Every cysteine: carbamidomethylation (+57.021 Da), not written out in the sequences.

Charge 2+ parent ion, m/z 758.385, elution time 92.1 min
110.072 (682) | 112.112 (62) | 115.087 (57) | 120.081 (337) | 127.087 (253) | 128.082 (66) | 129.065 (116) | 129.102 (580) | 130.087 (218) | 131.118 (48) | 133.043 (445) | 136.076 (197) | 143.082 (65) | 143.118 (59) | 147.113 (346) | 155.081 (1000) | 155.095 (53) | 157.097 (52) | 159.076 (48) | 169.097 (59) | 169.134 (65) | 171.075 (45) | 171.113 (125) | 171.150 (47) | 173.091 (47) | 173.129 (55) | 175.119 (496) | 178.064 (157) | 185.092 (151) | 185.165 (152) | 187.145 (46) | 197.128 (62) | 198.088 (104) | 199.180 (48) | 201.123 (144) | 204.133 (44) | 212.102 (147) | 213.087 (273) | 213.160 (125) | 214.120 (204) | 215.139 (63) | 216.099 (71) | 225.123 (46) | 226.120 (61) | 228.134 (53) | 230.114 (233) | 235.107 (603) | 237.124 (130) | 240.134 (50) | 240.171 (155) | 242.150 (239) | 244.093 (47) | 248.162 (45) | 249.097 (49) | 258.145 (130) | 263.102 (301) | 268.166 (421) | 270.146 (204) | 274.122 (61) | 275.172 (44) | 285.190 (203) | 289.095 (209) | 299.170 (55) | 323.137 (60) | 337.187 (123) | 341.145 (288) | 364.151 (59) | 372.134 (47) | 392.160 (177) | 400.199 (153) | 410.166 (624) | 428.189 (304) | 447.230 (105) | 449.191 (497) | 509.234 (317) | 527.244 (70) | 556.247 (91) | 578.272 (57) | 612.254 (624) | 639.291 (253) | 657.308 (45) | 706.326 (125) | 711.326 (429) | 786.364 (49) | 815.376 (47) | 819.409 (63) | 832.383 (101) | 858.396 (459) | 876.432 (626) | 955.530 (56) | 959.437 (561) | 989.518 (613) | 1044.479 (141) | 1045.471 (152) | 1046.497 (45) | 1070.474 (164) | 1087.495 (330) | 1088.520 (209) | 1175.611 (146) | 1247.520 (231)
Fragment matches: 175.12 y(1)+; 185.09 a(2)+; 213.09 b(2)+; 299.17 int. GLQ; 323.14 b(3)-H2O+; 341.15 b(3)+; 410.17 b(4)-H2O+; 447.23 y(4)+; 509.23 b(5)-H2O+; 527.24 b(5)+; 578.27 y(5)+; 706.33 y(6)+; 819.41 y(7)+; 876.43 y(8)+; 989.52 y(9)+; 1175.61 y(11)+
Candidate: [Delta:H(2)C(2)]-EGQSVIGLQMGTNR (prob. 85%)
PTMs: an acetaldehyde adduct on the N-terminus; Backbone bonds with an ion: 9 of 13; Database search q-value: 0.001; Protein: Transgelin (LOC100229272, A0A674H2J6); Protein's organism: Taeniopygia guttata; Measured neutral mass: 1514.755 Da

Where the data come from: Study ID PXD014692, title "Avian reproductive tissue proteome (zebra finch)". Source organism: Taeniopygia guttata. For digestion, trypsin was used. The mass spectrometer used was Q Exactive, with HCD as the fragmentation method.